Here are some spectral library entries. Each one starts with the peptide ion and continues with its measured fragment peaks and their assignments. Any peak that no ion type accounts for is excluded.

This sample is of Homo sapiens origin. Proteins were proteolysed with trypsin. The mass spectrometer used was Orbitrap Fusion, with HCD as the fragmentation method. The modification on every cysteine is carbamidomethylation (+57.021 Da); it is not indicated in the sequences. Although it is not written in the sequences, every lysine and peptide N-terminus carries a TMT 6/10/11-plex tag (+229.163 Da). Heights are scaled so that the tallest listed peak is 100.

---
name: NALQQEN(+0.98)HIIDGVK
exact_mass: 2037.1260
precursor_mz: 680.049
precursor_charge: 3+
mz_array: [230.170,344.211,366.178,376.275,382.135,387.254,415.249,475.344,500.337,528.333,532.365,574.289,574.782,583.292,647.391,656.393,760.476,784.451,873.565,885.501,896.468,913.495,1011.497,1028.518]
intensity_array: [100,20,7,63,7,10,40,8,8,65,91,12,13,73,65,57,83,33,34,9,8,47,8,45]
ann: ["tag ion","b1","internal-N(+0.98)HI","y1","internal-EN(+0.98)H","a2","b2","y2","a3","b3","y3","b8-H2O^2+","b8-NH3^2+","b8^2+","y4","b4","y5","b5","y6","a6","b6-NH3","b6","b7-NH3","b7"]
Reliability: high, 99%

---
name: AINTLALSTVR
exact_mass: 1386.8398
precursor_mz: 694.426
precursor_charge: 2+
mz_array: [158.092,175.119,230.170,257.162,273.212,274.186,301.207,329.183,386.298,400.220,414.290,445.241,462.266,528.334,575.352,611.365,629.382,646.387,685.421,685.912,714.469,742.462,759.477,813.504,860.525,926.592,957.534,974.559,1013.630,1087.650,1096.655,1114.649]
intensity_array: [8,59,100,6,21,5,44,4,6,6,15,4,6,15,4,5,31,10,8,12,4,20,5,37,8,12,4,21,6,20,6,3]
ann: ["y1-NH3","y1","tag ion","y2-NH3","a1","y2","b1","internal-INT","a2","internal-NTLA","b2","y4-NH3","y4","b3","y5","b4-H2O","b4","y6","prec-H2O^2+","prec-NH3^2+","a5","b5","y7","b6","y8","b7","y9-NH3","y9","b8","y10","b9-H2O","b9"]
Reliability: high, 99%

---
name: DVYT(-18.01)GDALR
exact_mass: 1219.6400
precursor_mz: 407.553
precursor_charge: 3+
mz_array: [136.075,141.066,157.134,158.092,175.118,185.128,187.071,230.170,271.175,288.202,342.214,345.196,359.239,416.270,444.264,474.265,531.286,579.327,607.325,614.328,777.386,862.411]
intensity_array: [100,4,4,10,43,3,2,42,6,14,3,78,28,26,42,16,7,3,7,5,5,5]
ann: ["immonium Y","internal-T(-18.01)G","internal-AL-CO","y1-NH3","y1","internal-AL","internal-DA","tag ion","y2-NH3","y2","y3-NH3","b1","y3","a2","b2","y4","y5","a3","b3","y6","y7","b6"]
Reliability: fairly high, 90%

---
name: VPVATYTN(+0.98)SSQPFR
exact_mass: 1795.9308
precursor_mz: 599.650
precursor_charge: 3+
mz_array: [120.080,136.075,157.060,158.092,169.134,175.072,175.119,197.128,217.082,217.133,230.170,237.123,245.128,247.107,265.118,268.166,286.101,301.243,304.116,305.162,322.189,329.238,402.212,419.240,426.291,497.362,525.360,530.270,547.298,568.401,596.395,634.328,669.450,679.432,697.440,721.363,819.365,836.388,919.424,920.405,937.434,1100.499]
intensity_array: [5,100,1,5,3,2,15,3,3,3,21,13,3,3,6,2,2,16,2,2,2,56,17,20,5,7,31,2,4,4,35,14,4,20,25,30,4,27,2,2,18,4]
ann: ["immonium F","immonium Y","internal-SS-H2O","y1-NH3","internal-PV-CO","internal-SS","y1","internal-PV","internal-TN(+0.98)","internal-PF-CO","tag ion","internal-TY-CO","internal-PF","internal-TY-H2O","internal-TY","internal-PVA","internal-TN(+0.98)S-H2O","a1","internal-TN(+0.98)S","y2-NH3","y2","b1","y3-NH3","y3","b2","a3","b3","y4-NH3","y4","a4","b4","y5","a5","b5-H2O","b5","y6","y7-NH3","y7","y8-H2O","y8-NH3","y8","y9"]
Reliability: high, 99%